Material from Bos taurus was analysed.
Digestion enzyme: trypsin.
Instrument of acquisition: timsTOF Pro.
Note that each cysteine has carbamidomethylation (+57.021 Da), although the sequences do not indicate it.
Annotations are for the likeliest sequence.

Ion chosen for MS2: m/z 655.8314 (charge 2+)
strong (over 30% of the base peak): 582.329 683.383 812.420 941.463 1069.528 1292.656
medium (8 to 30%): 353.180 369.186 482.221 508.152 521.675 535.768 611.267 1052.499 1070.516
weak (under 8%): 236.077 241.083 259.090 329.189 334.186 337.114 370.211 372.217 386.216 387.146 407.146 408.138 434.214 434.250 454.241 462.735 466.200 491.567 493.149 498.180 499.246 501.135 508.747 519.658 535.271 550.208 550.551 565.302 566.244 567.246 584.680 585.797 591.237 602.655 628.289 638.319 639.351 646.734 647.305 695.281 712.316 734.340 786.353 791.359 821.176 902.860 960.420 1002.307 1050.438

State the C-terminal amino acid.
Arginine, symbol R.

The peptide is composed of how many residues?
12 residues.

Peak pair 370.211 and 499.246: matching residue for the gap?
gap=129.035; residue=glutamate (E); residue mass=129.043

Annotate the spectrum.
582.329 [y6], 941.463 [y9], 812.420 [y8], 683.383 [y7], 1069.528 [y10], 611.267 [b5-NH3], 1052.499 [y10-NH3], 353.180 [b3-NH3], 482.221 [b4-NH3], 369.186 [y4-NH3], 499.246 [b4], 386.216 [y4], 370.211 [b3], 259.090 [EE internal], 535.271 [y10 2+], 712.316 [b6-NH3], 565.302 [y6-NH3], 329.189 [y3], 387.146 [QEE internal], 628.289 [b5]

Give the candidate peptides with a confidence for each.
QLQEETPVGGPR
Certainty: 0.99

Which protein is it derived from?
NADH dehydrogenase [ubiquinone] 1 beta subcomplex subunit 9 (NDUFB9, Q02369), residues 139 to 150.

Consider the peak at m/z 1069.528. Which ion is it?
That peak, m/z 1069.528, is y10: the last 10 residues (QEETPVGGPR), charge 1+.